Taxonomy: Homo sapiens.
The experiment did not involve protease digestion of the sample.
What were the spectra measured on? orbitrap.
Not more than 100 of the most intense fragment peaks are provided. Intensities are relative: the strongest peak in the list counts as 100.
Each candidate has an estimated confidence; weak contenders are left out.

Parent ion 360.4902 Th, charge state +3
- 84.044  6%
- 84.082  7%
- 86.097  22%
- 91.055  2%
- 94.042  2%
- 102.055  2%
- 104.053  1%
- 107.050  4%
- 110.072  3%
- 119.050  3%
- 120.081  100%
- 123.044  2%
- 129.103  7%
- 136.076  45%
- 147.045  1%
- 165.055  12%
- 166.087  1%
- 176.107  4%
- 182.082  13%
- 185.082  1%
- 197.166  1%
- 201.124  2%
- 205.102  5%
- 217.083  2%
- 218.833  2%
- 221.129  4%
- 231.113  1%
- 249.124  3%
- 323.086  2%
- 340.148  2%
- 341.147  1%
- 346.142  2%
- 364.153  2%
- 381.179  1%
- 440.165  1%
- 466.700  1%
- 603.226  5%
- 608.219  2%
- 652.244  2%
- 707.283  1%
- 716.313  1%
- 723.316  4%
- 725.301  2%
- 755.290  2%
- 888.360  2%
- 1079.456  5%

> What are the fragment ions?
y1 (182.082); y3 (440.165); y5 (716.313); b2 (249.124); b3 (364.153); b2-H2O (231.113); b3-H2O (346.142); a2 (221.129); p (1079.456); int. TD (217.083); immonium E-H2O (84.044); immonium L/I (86.097); immonium E (102.055); immonium F (120.081); immonium Y (136.076)

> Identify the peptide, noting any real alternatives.
FTDYLEEY (confidence 85%) / something unlisted (confidence 15%)

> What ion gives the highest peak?
That's immonium F at m/z 120.081, in other words the immonium ion of phenylalanine.

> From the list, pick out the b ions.
b2 and b3.